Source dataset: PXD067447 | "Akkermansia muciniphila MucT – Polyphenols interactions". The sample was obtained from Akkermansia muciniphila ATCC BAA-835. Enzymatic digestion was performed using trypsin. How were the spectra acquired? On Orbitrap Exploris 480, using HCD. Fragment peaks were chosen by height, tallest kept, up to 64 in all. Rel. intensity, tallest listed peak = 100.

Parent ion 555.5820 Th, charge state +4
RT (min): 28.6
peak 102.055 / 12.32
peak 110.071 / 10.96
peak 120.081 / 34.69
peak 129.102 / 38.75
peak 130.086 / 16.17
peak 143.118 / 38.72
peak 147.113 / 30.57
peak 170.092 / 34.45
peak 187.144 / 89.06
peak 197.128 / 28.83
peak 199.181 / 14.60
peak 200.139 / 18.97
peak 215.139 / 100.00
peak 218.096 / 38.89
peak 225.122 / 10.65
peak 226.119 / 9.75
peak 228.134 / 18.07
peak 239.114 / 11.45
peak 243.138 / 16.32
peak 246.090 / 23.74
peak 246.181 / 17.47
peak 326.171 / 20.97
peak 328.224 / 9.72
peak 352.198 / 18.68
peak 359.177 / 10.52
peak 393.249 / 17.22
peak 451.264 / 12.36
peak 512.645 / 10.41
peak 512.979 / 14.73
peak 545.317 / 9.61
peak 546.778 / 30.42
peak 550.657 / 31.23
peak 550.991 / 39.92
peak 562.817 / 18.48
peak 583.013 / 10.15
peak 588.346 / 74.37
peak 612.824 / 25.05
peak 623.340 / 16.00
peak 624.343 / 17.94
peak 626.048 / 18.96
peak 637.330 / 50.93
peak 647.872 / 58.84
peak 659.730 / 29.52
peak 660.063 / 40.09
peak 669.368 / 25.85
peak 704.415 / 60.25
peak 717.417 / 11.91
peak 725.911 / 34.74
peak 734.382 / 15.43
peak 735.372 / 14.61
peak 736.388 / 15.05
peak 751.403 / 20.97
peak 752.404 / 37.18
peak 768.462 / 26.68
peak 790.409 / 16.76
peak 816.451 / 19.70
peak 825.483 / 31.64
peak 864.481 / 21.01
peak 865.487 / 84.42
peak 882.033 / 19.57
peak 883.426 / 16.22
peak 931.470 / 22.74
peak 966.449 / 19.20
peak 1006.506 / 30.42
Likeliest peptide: ELTIINKLGIHARPAAQFVK (0.99)
PTMs: none | Elemental formula: C102H171N29O26 | Calculated monoisotopic mass: 2218.2950 Da | Precursor error: +1.7 ppm | Taxon: Akkermansia muciniphila
Peak annotations:
147.113,y(1)+
246.181,y(2)+
393.249,y(3)+
197.128,y(3)++
562.817,y(10)++
647.872,y(12)++
704.415,y(13)++
768.462,y(14)++
512.645,y(14)+++
825.483,y(15)++
550.657,y(15)+++
882.033,y(16)++
626.048,y(17)+++
659.730,y(18)+++
129.102,y(1)-H2O+
130.086,y(1)-NH3+
225.122,b(2)-H2O+
326.171,b(3)-H2O+
102.055,a(1)+
215.139,a(2)+
328.224,int LTI
110.071,imm H
120.081,imm F
512.979,y(14)+++ isotope
550.991,y(15)+++ isotope
660.063,y(18)+++ isotope
Apparently also in the isolation window: THLVADVDDINIDVK/3 at m/z 556.30, with b(2)+ 239.114, b(3)+ 352.198, b(4)+ 451.264, b(6)+ 637.330, y(7)+ 816.451, y(8)+ 931.470, b(9)+ 966.449